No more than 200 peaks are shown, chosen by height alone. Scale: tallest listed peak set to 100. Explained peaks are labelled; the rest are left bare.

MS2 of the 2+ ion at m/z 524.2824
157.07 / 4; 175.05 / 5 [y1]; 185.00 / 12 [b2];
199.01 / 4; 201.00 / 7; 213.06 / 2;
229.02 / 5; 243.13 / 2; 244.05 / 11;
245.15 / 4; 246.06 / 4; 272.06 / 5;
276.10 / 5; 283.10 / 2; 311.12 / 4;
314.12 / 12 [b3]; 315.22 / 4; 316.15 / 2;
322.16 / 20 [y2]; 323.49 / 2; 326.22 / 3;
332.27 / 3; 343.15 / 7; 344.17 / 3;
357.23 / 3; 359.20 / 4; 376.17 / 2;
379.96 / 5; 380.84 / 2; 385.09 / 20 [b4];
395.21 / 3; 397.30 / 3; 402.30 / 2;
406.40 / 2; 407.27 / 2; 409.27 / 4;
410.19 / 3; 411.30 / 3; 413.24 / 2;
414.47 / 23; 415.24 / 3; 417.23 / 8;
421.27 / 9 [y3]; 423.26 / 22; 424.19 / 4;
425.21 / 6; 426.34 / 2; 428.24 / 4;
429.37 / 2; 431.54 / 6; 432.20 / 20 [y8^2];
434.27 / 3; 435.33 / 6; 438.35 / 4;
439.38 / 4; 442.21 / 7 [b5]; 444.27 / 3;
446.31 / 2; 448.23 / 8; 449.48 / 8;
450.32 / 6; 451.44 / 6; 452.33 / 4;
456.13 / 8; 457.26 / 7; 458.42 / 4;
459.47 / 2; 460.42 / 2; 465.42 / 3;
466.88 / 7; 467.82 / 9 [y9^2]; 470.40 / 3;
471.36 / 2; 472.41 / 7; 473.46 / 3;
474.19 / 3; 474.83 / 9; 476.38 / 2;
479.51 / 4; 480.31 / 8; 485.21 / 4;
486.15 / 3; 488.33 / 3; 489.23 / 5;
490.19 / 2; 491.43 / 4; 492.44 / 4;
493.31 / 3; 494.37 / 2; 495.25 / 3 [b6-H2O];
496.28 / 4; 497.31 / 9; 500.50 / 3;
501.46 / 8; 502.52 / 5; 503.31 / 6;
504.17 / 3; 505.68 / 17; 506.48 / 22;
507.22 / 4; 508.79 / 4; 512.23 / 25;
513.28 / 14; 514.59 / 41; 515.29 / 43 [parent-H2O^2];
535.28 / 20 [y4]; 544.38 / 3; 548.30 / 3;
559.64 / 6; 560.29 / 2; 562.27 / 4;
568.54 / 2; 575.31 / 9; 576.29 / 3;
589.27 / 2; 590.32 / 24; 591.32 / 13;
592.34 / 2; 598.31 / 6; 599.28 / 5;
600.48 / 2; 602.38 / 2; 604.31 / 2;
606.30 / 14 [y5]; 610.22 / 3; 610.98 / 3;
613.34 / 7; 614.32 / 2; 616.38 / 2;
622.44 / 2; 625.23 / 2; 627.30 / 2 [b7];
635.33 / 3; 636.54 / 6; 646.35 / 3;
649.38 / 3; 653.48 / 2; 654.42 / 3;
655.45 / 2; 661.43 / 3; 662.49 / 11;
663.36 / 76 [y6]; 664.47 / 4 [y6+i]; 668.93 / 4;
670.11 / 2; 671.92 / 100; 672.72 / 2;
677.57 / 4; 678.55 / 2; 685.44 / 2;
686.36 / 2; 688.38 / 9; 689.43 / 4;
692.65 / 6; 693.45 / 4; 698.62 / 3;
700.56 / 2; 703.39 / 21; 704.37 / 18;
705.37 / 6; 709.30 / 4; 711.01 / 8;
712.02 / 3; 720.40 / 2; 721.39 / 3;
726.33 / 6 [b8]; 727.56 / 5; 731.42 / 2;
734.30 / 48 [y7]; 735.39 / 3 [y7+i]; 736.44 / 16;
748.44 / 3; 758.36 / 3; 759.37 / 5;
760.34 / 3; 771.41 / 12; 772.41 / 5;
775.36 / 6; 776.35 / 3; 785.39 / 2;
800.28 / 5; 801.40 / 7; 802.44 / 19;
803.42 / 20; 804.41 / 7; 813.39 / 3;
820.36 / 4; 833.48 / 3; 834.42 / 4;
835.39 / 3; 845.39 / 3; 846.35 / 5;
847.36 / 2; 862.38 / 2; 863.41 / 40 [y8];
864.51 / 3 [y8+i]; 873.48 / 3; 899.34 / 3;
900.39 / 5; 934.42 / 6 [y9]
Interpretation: LAEAGANVFR (confidence 99%)
Mods: none
Chemical formula: C46H74N14O14
Explained intensity: 27%
Residues whose order the peaks leave open: none

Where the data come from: The enzyme used for digestion was trypsin. Fragment spectra were generated by CID and measured on LTQ Orbitrap Velos. Fragment tolerance: 0.5 m/z.